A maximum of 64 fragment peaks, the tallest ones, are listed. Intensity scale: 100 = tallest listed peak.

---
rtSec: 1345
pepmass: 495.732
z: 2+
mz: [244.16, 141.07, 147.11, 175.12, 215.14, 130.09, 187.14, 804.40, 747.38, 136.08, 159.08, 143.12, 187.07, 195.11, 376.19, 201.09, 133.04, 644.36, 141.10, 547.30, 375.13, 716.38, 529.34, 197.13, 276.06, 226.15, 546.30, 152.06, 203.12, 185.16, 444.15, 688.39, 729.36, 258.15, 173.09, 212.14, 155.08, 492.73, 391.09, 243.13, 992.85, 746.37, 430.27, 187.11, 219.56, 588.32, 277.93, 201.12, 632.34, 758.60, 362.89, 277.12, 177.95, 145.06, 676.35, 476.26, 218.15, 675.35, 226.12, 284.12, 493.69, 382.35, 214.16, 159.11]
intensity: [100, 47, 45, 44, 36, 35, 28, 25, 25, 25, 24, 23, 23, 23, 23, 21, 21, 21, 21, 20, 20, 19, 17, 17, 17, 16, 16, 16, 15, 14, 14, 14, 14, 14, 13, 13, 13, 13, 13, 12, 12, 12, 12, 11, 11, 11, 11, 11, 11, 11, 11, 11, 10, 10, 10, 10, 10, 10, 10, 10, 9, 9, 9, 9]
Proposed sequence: ADC(+57.02)DVSVPK
Certainty: 99%
Molecular formula: C40H67N11O16S | Calculated monoisotopic mass: 989.4488 Da | Explained intensity: 30% | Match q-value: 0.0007
Labelled peaks:
130.09  y1-NH3
133.04  C(cam) immonium
147.11  y1
159.08  a2
187.07  b2
226.15  y2-H2O
244.16  y2
375.13  int C(+57.02)DV
430.27  y4
529.34  y5
644.36  y6
804.40  y7

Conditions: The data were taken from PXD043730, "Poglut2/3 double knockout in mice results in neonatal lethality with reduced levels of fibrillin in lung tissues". The biological source of the sample is Mus musculus. Protease: trypsin. Precursors were fragmented using HCD; instrument: Q Exactive.